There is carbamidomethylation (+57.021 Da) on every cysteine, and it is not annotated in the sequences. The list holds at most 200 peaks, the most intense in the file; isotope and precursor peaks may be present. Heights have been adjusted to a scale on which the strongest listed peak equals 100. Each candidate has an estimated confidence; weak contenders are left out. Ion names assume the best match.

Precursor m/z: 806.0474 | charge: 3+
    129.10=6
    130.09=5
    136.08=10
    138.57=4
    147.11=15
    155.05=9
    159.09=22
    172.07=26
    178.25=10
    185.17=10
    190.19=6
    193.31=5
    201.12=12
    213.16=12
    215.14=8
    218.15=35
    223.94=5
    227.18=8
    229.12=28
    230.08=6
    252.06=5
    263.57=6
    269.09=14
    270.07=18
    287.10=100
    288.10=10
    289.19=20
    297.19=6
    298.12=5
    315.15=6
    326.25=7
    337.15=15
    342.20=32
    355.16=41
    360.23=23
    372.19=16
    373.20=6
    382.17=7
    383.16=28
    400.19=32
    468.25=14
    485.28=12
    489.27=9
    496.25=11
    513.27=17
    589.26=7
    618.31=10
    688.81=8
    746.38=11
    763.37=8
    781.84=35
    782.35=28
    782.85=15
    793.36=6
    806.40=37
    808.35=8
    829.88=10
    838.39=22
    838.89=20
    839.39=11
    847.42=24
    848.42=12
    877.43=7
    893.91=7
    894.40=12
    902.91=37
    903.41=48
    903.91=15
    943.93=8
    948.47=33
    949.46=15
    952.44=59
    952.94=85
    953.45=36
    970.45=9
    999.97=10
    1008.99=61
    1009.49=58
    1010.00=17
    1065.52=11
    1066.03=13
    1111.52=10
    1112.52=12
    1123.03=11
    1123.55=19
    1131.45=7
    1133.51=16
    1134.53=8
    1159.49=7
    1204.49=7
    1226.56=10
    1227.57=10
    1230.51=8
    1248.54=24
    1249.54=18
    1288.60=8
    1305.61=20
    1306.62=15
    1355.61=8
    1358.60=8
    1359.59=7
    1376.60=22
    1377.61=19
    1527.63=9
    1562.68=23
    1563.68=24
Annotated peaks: 147.11 (y_1 +K), 218.15 (y_2 +A), 289.19 (y_3 +A), 360.23 (y_4 +A), 489.27 (y_5 +E), 618.31 (y_6 +E), 746.38 (y_7 +Q), 847.42 (y_8 +T), 948.47 (y_9 +T), 1111.52 (y_10 +Y), 1248.54 (y_11 +D[Cation:Na]), 1376.60 (y_12 +Q), 688.81 (y_12^2), 1562.68 (y_13 +W), 781.84 (y_13^2), 838.39 (y_14^2 +I), 902.91 (y_15^2 +E), 952.44 (y_16^2 +V), 1008.99 (y_17^2 +L), 1065.52 (y_18^2 +L), 1123.03 (y_19^2 +D), 172.07 (b_2 +GN), 287.10 (b_3 +D), 400.19 (b_4 +L), 513.27 (b_5 +L), 1305.61 (b_11), 129.10 (y_1-H2O), 130.09 (y_1-NH3), 201.12 (y_2-NH3), 1358.60 (y_12-H2O), 829.88 (y_14-NH3^2), 893.91 (y_15-H2O^2), 894.40 (y_15-NH3^2), 943.93 (y_16-NH3^2), 999.97 (y_17-H2O^2), 155.05 (b_2-NH3), 269.09 (b_3-H2O), 270.07 (b_3-NH3), 382.17 (b_4-H2O), 383.16 (b_4-NH3), 496.25 (b_5-NH3), 1288.60 (b_11-NH3), 372.19 (a_4), 485.28 (a_5), 185.17 (int(LV-CO)), 213.16 (int(LV)), 227.18 (int(LL)), 229.12 (int(DL)), 230.08 (int(ND)), 315.15 (int(WQ)), 326.25 (int(LLV)), 342.20 (int(DLL)), 136.08 (Y immonium), 159.09 (W immonium), 288.10 (b_3 M+1), 373.20 (a_4 M+1), 782.35 (y_13^2 M+1), 782.85 (y_13^2 M+2), 838.89 (y_14^2 M+1), 839.39 (y_14^2 M+2), 848.42 (y_8 M+1), 903.41 (y_15^2 M+1), 903.91 (y_15^2 M+2), 952.94 (y_16^2 M+1), 953.45 (y_16^2 M+2), 1009.49 (y_17^2 M+1), 1010.00 (y_17^2 M+2), 1066.03 (y_18^2 M+1), 1112.52 (y_10 M+1), 1249.54 (y_11 M+1), 1306.62 (b_11 M+1), 1359.59 (y_12-H2O M+1), 1377.61 (y_12 M+1), 1563.68 (y_13 M+1)
Assignment: GNDLLVEIWQDYTTQEEAAAK + a sodium ion in place of a proton (+21.982 Da) (site open), 90%
Protein match: Myosin-4 (unc-54, P02566)
Measured neutral mass: 2415.120 Da

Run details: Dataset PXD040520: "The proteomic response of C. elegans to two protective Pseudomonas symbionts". Sample source (organism): Caenorhabditis elegans. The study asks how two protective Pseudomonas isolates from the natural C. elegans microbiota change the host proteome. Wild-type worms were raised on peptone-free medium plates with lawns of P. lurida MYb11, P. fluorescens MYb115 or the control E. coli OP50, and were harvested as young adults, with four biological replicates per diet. Sample details: material: whole body; genotype: wild type; treatment: Pseudomonas lurida MYb11; time: 12 h post L4 (young adult); medium: peptone-free medium plates. The proteins were cleaved with trypsin. MS2 spectra: HCD, acquired on Orbitrap Fusion Lumos.